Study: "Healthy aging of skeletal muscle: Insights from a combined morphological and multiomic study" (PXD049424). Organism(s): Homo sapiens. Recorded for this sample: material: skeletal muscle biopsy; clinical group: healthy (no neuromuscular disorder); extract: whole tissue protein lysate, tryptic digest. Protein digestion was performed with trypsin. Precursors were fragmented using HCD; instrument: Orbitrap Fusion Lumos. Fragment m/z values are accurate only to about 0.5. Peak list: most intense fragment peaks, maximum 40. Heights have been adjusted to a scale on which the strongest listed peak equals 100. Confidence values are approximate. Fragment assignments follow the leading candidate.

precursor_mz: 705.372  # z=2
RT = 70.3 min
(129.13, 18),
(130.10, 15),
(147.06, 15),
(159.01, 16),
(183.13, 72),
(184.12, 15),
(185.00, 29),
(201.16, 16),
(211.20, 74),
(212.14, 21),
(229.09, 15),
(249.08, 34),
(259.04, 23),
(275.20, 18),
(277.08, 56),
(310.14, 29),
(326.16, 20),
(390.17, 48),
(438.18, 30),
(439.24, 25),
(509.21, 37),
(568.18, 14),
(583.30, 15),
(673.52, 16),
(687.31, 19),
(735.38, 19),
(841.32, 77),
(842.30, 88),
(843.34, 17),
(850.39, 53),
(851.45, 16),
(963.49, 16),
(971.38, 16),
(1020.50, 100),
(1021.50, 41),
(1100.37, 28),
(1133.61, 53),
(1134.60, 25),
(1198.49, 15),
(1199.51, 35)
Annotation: 147.06 y1 | 275.20 y3 | 438.18 y4 | 509.21 y5 | 735.38 y7 | 850.39 y8 | 963.49 y9 | 1020.50 y10 | 1133.61 y11 | 277.08 b2 | 390.17 b3 | 129.13 y1-H2O | 201.16 y2-NH3 | 259.04 b2-H2O | 249.08 a2 | 851.45 y8 13C | 1021.50 y10 13C | 1134.60 y11 13C
Interpretation: M[Oxidation]ELGIDLLAYGAK (confident, 99%)
Mods: oxidation on M1; Chemical formula: C63H104N14O20S; Intensity explained: 48%; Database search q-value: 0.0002; Neutral mass: 1408.729 Da; Stretches of unproven order: M1-E2, G11-A12